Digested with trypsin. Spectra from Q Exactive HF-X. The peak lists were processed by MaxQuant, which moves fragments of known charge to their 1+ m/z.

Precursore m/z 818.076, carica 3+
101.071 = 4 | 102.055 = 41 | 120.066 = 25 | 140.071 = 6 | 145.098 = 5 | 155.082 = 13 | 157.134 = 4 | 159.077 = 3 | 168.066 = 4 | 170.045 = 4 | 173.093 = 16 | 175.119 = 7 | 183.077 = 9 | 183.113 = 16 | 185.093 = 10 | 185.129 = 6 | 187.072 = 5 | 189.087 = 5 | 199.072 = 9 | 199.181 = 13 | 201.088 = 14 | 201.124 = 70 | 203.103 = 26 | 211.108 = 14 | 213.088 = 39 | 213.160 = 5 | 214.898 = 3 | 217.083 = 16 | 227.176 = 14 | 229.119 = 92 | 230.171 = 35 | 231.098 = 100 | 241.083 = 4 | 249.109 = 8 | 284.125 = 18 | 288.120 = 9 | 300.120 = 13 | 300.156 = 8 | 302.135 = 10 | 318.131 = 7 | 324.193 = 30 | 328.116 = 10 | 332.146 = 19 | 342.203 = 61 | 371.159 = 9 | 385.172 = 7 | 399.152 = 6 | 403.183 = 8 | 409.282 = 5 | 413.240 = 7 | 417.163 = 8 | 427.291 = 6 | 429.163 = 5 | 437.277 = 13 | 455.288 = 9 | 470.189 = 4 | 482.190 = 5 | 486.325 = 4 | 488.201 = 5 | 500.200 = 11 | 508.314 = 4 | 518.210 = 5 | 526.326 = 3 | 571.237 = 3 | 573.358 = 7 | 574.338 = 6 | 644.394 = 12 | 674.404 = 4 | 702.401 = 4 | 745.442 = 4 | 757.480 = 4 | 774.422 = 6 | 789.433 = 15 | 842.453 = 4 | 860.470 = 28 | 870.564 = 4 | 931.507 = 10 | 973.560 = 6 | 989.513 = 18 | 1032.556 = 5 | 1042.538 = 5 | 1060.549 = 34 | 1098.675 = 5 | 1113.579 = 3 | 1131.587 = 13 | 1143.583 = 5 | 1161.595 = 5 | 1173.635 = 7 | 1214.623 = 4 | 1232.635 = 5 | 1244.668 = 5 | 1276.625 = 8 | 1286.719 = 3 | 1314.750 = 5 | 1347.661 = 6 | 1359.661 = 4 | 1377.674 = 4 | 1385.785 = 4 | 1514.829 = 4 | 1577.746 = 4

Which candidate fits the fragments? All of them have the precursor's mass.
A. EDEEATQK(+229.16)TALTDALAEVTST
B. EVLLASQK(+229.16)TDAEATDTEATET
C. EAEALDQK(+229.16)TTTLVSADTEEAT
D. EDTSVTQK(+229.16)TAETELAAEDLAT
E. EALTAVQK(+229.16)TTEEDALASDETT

The answer is B, EVLLASQK(+229.16)TDAEATDTEATET. Per candidate, the matched b and y ions number 1 for A, 10 for B, 2 for C, 1 for D and 2 for E.

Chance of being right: 99%
Peak annotations:
120.07 y1
249.11 y2
229.12 b2
342.20 b3
455.29 b4
526.33 b5
1098.68 b8
1314.75 b10
1385.79 b11
1514.83 b12
231.10 y2-H2O
332.15 y3-H2O
403.18 y4-H2O
211.11 b2-H2O
324.19 b3-H2O
437.28 b4-H2O
508.31 b5-H2O
102.06 a1
201.12 a2
427.29 a4
145.10 int AT-CO
155.08 int AT-H2O
157.13 int LA-CO
159.08 int AS
173.09 int AT
183.08 int AE-H2O
185.13 int LA
187.07 int DA
189.09 int TD-CO
199.07 int TD-H2O
199.18 int LL-CO
201.09 int AE
213.16 int VL
217.08 int TD
227.18 int LL
284.13 int EAT-H2O
288.12 int TDA
300.12 int TDT-H2O
302.14 int EAT
318.13 int TDT
417.16 int TDAE
486.33 int QK(+229.16)
573.36 int SQK(+229.16)
574.34 int K(+229.16)TD
644.39 int ASQK(+229.16)
674.40 int SQK(+229.16)T
702.40 int QK(+229.16)TD
101.07 imm(Q)
230.17 tag ion